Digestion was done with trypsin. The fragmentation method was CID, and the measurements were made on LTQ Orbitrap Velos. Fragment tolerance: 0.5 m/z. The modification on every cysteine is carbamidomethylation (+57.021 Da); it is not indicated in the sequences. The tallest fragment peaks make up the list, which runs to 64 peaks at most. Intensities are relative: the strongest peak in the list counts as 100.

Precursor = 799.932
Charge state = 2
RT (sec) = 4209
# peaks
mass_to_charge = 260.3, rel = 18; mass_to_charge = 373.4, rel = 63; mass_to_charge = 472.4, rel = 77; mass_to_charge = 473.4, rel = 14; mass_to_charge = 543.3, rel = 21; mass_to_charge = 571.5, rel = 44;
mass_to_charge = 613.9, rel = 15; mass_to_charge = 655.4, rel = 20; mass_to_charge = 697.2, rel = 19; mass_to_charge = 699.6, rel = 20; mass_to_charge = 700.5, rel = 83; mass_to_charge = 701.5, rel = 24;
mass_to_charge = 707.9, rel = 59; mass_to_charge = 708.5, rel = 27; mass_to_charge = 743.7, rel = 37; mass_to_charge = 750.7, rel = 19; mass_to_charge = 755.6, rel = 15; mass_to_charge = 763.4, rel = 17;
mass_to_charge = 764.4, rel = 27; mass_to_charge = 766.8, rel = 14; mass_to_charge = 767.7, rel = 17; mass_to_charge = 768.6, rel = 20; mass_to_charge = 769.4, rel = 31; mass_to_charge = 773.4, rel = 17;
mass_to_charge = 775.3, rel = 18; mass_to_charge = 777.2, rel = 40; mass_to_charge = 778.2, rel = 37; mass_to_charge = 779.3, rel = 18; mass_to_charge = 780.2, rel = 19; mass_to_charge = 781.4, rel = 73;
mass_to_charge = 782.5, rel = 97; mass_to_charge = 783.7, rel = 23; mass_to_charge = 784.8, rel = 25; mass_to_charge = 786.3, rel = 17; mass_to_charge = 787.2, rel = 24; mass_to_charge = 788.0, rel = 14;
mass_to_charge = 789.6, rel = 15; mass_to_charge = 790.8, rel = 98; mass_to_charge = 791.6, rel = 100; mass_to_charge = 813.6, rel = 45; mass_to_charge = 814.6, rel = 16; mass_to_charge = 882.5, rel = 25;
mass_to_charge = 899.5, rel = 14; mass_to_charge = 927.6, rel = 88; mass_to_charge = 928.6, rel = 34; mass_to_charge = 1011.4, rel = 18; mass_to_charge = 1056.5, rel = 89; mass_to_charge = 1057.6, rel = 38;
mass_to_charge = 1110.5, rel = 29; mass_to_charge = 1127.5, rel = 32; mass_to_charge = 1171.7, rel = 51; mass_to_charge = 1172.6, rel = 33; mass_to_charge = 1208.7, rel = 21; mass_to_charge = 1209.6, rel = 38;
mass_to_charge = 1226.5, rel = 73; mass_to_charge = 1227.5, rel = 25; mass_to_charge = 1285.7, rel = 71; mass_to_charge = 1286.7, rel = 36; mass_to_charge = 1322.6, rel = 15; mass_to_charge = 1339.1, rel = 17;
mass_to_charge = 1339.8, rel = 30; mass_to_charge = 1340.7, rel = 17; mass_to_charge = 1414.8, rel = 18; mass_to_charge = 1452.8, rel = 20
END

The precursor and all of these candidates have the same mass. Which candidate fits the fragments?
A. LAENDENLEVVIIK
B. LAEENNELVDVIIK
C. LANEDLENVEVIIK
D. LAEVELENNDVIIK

Which one? A, LAENDENLEVVIIK.

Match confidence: 99%
Identified fragments: 260.3: y2 | 373.4: y3 | 472.4: y4 | 473.4: y4 M+1 | 543.3: b5 | 571.5: y5 | 655.4: b6-17 | 700.5: y6 | 701.5: y6 M+1 | 707.9: y12^2+ | 743.7: y13^2+ | 786.3: b7 | 790.8: precursor-18^2+ | 813.6: y7 | 814.6: y7 M+1 | 882.5: b8-17 | 899.5: b8 | 927.6: y8 | 928.6: y8 M+1 | 1011.4: b9-17 | 1056.5: y9 | 1057.6: y9 M+1 | 1110.5: b10-17 | 1127.5: b10 | 1171.7: y10 | 1172.6: y10 M+1 | 1208.7: b11-18 | 1209.6: b11-17 | 1226.5: b11 | 1227.5: b11 M+1 | 1285.7: y11 | 1286.7: y11 M+1 | 1322.6: b12-17 | 1339.8: b12 | 1340.7: b12 M+1 | 1414.8: y12 | 1452.8: b13